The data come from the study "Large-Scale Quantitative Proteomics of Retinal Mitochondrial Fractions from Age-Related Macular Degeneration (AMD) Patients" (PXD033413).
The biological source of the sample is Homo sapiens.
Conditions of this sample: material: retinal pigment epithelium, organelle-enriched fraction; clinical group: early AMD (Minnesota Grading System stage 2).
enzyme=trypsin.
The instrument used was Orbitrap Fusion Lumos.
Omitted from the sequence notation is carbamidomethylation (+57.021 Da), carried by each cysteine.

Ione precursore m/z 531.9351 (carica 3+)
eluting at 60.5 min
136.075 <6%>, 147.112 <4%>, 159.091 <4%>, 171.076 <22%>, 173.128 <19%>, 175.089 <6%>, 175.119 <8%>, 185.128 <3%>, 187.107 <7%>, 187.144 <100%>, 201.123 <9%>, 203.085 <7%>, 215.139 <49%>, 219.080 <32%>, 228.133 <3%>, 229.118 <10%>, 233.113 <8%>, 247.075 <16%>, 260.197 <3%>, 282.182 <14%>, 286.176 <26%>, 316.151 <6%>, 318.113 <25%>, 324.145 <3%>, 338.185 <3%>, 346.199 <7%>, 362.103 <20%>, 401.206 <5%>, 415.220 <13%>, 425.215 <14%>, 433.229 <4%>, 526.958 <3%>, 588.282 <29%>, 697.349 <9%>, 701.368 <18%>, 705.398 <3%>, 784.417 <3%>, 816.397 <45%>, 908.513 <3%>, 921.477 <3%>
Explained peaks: {"y1": 175.119, "y6": 784.417, "y7": 921.477, "y11++": 697.349, "b2": 201.123, "a2": 173.128}
Proposed peptide: SLNINMHHDPFLR
How sure: 50%
Measured neutral mass: 1592.783 Da